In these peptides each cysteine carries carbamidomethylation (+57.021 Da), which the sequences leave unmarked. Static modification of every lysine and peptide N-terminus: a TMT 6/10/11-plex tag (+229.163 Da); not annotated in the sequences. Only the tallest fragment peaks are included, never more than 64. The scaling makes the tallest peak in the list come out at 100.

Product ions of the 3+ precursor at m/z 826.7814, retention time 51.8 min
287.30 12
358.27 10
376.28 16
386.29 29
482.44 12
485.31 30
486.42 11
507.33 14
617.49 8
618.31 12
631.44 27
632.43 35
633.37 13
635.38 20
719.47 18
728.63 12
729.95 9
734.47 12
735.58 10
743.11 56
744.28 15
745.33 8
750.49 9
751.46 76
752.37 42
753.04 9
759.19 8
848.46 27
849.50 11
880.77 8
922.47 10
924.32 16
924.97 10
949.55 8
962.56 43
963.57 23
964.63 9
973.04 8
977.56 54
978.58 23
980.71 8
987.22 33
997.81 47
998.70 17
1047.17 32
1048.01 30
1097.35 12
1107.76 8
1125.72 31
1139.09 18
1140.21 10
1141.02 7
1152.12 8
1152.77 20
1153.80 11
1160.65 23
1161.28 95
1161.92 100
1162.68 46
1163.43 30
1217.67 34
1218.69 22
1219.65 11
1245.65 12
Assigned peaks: [(376.28, "y(1) +K"), (507.33, "y(2) +M"), (635.38, "y(3) +Q"), (734.47, "y(4) +V"), (962.56, "y(6) +PM"), (1217.67, "y(9) +PGT"), (751.46, "y(11)^2 +QR"), (880.77, "y(13)^2 +EE"), (924.32, "y(14)^2 +S"), (997.81, "y(15)^2 +F"), (1047.17, "y(16)^2 +V"), (287.30, "b(1) +G"), (386.29, "b(2) +V"), (485.31, "b(3) +V"), (632.43, "b(4) +F"), (719.47, "b(5) +S"), (848.46, "b(6) +E"), (977.56, "b(7) +E"), (631.44, "b(9)^2 +QR"), (759.19, "b(12)^2 +PGT"), (922.47, "b(15)^2 +PMV"), (949.55, "a(7)"), (358.27, "a(2) or y(1)-H2O"), (486.42, "b(3) 13C"), (633.37, "b(4) 13C"), (849.50, "b(6) 13C"), (963.57, "y(6) 13C"), (978.58, "b(7) 13C"), (1218.69, "y(9) 13C")]
Proposed peptide: GVVFSEEQRPGTPMVQMK
Reliability: 0.99
PTMs: only the fixed ones | Monoisotopic mass: 2477.3176 Da | Precursor mass error: +1.9 ppm | Intensity explained: 47% | Bond coverage: 13 of 17 | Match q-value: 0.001 | Protein: Tr-type G domain-containing protein (PECAL_5P09360, A0A8J2X5M9) | Residues: 781-798 | Taxon: Pelagomonas calceolata

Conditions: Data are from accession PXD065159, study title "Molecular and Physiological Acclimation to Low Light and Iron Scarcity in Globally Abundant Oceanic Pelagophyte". The sample was sourced from Pelagomonas calceolata. The sample: strain: CCMP1756; material: cells; medium: Aquil synthetic seawater; mixed conditions: iron replete, deplete and resupply at high and low light, day and night, plus pooled reference; fraction: 3. Peptides were produced with trypsin as the protease. Setup: LTQ Orbitrap Velos, CID. Fragment tolerance: 0.5 m/z.